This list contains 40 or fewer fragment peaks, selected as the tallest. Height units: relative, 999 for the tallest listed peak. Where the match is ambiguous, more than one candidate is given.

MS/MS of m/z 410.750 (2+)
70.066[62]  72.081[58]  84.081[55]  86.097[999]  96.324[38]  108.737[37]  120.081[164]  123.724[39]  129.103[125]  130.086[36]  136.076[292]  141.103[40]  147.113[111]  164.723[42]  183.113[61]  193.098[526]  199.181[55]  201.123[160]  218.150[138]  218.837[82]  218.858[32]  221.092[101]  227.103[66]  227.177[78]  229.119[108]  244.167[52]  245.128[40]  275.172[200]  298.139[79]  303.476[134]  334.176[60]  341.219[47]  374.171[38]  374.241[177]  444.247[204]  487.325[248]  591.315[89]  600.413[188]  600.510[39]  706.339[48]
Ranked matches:
- GYIIQVK | 80%
- other | 20%
Measured neutral mass: 819.485 Da
Assignments: 72.081 [imm V], 84.081 [imm K-NH3], 86.097 [imm L/I], 129.103 [y1-H2O], 130.086 [y1-NH3], 136.076 [imm Y], 147.113 [y1], 193.098 [a2], 199.181 [internal-II-CO], 221.092 [b2], 227.177 [internal-II], 244.167 [y4++], 334.176 [b3], 341.219 [internal-IQV], 374.241 [y3], 487.325 [y4], 600.413 [y5]

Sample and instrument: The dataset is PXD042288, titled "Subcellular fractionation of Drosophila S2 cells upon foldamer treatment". Derived from Drosophila melanogaster. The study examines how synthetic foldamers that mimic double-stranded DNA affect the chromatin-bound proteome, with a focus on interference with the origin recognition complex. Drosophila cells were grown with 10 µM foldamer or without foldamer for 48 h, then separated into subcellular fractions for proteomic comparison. Recorded for this sample: material: cultured cells; medium: Schneider's Drosophila medium; time: 48 h. The protease here was trypsin. Run on Q Exactive HF, fragmented with HCD.